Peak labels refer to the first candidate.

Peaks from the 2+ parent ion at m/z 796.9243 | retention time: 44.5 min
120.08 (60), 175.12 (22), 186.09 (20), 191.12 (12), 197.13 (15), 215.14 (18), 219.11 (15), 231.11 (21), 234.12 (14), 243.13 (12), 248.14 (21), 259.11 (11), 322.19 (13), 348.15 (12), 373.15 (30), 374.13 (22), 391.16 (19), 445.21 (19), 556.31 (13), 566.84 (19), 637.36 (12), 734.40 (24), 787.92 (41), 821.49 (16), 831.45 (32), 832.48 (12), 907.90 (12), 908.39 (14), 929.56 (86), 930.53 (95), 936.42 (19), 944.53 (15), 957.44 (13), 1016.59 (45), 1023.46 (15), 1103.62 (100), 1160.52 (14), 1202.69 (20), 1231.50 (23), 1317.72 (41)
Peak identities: 175.12 = y1, 322.19 = y2, 929.56 = y8, 1016.59 = y9, 1103.62 = y10, 1202.69 = y11, 1317.72 = y12, 391.16 = b3, 259.11 = b2-NH3, 373.15 = b3-H2O, 374.13 = b3-NH3, 248.14 = a2, 787.92 = parent-H2O++, 120.08 = imm. F
Peptide candidates:
1. QFDVSSPNGILLFR (prob. 0.99)
Elemental formula: C73H113N19O21; Bonds covered: 7 of 13; Source protein: Exportin-7 (XPO7, Q9UIA9); Location: 787-800; Taxon: Homo sapiens; Observed mass: 1591.834 Da

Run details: Organism: Homo sapiens. Sample details: run type: fraction series; strain: Hep3B; material: cells; health: hepatocellular carcinoma; method: Q Exactive, data-dependent LC-MS/MS; fraction: fraction 15. Acquired with HCD fragmentation.